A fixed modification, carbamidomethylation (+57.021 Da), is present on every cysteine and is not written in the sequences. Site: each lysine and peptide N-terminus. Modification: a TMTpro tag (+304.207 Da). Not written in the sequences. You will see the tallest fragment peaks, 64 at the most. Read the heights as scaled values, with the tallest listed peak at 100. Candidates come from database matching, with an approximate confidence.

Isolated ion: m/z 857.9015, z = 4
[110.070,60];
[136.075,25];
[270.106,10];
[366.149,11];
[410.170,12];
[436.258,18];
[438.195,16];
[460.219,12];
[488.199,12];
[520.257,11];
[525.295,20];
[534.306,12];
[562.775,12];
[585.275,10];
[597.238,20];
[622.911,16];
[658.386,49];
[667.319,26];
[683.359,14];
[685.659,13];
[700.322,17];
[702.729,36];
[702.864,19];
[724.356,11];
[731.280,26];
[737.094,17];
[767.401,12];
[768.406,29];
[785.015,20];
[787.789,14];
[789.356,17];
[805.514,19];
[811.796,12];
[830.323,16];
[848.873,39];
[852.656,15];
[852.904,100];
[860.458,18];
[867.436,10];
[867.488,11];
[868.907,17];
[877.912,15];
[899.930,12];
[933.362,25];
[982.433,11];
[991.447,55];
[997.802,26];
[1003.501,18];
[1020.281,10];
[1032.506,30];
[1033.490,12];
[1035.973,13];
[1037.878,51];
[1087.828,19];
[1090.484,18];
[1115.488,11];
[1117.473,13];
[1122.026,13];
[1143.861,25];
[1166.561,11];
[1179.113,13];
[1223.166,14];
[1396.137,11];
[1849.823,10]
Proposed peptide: FWEVISDEHGIDPTGSYHGDSDLQLER plus a sodium ion in place of a proton (+21.982 Da), site not determined (tentative)
Assigned peaks:
- Imm-H, 110.070
- y18^2+, 991.447
- y5, 658.386
- y9, 1032.506
- Imm-Y, 136.075
- y7, 860.458
- b12-H2O^2+, 868.907
- y14^2+, 789.356
- b12^2+, 877.912
- b3, 767.401
- y25^2+, 1396.137
- y20-H2O^2+, 1115.488
- y18-H2O^2+, 982.433
- b9^2+, 724.356
- y10^2+, 585.275

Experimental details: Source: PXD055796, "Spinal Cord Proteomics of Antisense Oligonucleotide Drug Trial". In terms of species, the sample is from Homo sapiens. Experimental condition: run type: fraction series; material: spinal cord tissue; extract: high-pH reversed-phase peptide fraction; fraction: 62. Digestion: trypsin. MS/MS on Orbitrap Astral, fragmentation by HCD.